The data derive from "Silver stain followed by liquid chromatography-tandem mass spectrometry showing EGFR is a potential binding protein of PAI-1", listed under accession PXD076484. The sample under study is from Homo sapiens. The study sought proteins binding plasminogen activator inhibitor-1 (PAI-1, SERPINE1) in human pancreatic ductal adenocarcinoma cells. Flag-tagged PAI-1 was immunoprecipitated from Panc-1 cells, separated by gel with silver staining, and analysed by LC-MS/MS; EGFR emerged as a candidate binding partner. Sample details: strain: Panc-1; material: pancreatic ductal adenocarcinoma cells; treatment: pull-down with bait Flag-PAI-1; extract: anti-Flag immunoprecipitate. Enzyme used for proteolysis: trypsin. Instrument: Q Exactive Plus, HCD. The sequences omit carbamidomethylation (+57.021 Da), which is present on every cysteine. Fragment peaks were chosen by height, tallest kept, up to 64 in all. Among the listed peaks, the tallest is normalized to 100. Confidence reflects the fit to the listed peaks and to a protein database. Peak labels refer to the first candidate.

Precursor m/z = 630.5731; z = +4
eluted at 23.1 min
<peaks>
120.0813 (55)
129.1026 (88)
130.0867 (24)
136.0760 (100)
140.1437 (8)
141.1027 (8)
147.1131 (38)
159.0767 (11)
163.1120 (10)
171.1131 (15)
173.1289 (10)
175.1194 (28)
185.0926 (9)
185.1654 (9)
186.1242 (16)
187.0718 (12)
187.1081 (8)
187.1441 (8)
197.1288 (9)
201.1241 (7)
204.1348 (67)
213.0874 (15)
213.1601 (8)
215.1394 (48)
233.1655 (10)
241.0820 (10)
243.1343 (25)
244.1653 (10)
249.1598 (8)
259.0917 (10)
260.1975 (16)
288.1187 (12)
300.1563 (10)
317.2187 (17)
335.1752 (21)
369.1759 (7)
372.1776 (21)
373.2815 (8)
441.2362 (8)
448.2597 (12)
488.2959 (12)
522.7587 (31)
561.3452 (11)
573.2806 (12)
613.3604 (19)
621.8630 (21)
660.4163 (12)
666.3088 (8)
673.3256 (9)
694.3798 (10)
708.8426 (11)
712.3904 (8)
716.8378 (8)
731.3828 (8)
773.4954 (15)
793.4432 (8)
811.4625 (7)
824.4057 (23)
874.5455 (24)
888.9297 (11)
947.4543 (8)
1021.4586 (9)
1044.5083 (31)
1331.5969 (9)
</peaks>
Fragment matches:
y1 +R	175.1194
y4 +QGK	488.2959
y6 +QD	731.3828
y8 +SE	947.4543
y9 +P	1044.5083
y9²⁺	522.7587
y10²⁺ +T	573.2806
y12²⁺ +GE	666.3088
y13²⁺ +T	716.8378
b7	712.3904
b8 +V	811.4625
b7-H2O	694.3798
b8-H2O	793.4432
a2	141.1027
TGE internal	288.1187
PTIE internal	441.2362
imm Y	136.0760
Proposed sequence: APTIETVVLYTGETPSEQDQGKR (good, 90%)
Modified residues: none; Molecular formula: C108H175N29O40; Calculated monoisotopic mass: 2518.2551 Da; Error: +3.2 ppm; Matched intensity: 27%; Source protein: Large ribosomal subunit protein bL32m (MRPL32, Q9BYC8); Residues: 151-173; Neutral mass: 2518.263 Da; Stretches of unproven order: A1-V7, L9-Y10, G12-E13, S16-E17, Q18-D19, Q20-K22